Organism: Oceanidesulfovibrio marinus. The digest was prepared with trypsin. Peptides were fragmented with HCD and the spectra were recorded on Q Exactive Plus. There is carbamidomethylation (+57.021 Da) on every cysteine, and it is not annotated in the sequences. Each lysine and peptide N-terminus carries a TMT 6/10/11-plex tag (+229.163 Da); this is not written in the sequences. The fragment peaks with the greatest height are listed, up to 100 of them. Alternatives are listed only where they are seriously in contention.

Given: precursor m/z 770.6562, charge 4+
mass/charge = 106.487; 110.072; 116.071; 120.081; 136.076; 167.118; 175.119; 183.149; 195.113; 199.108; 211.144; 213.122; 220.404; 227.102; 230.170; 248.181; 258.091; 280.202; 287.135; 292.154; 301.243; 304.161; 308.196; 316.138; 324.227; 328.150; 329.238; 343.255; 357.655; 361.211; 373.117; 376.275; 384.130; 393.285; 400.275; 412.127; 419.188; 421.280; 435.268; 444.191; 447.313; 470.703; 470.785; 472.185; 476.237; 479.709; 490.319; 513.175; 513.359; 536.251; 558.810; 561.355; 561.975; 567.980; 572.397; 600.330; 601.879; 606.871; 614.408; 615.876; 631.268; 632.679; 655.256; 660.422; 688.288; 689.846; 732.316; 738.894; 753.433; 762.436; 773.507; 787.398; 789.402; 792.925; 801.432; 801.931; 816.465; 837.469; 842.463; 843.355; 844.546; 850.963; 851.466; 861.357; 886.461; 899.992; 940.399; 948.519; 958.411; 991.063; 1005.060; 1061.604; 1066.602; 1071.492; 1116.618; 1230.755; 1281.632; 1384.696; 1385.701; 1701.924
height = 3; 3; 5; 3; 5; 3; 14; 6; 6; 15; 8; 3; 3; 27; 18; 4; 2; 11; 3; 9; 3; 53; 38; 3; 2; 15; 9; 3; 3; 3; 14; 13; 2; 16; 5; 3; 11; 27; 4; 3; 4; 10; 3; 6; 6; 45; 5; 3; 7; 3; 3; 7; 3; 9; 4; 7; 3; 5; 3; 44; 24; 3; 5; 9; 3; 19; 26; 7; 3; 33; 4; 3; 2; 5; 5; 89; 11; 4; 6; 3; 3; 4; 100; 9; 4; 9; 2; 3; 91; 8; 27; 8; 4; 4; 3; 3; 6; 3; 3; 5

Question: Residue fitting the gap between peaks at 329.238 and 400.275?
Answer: Delta = 71.037; match: alanine (A) (residue mass 71.037).

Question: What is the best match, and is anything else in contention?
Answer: VALTSDGKPCDVPPLIPETPDDER [very high, 99%]

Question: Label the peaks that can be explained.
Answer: 167.118 = internal-PP-CO, 175.119 = y1, 183.149 = internal-PL-CO, 195.113 = internal-PP, 199.108 = internal-TP, 211.144 = internal-PL, 227.102 = internal-PE, 230.170 = intact tag, 258.091 = internal-PC, 287.135 = y2-NH3, 301.243 = a1, 304.161 = y2, 308.196 = internal-PPL, 316.138 = y5^2, 324.227 = internal-PLI, 328.150 = internal-PET, 329.238 = b1, 357.655 = y6-H2O^2, 373.117 = internal-PCD, 400.275 = b2, 419.188 = y3, 421.280 = internal-PPLI, 470.703 = y8-H2O^2, 472.185 = internal-PCDV, 479.709 = y8^2, 513.359 = b3, 536.251 = y9^2, 606.871 = b8-H2O^2, 614.408 = b4, 615.876 = b8^2, 631.268 = y5, 655.256 = internal-PETPDD, 689.846 = y12^2, 732.316 = y6, 792.925 = b11-H2O^2, 801.931 = b11^2, 816.465 = b6, 842.463 = b12-H2O^2, 843.355 = y7-H2O, 851.466 = b12^2, 861.357 = y7, 899.992 = b13^2, 940.399 = y8-H2O, 948.519 = b14^2, 958.411 = y8, 1005.060 = b15^2, 1061.604 = b16^2, 1071.492 = y9, 1230.755 = b8, 1281.632 = y11, 1701.924 = b12

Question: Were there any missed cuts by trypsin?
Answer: No.

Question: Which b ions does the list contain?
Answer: b1, b2, b3, b4, b6, b8, b11, b12, b13, b14, b15 and b16.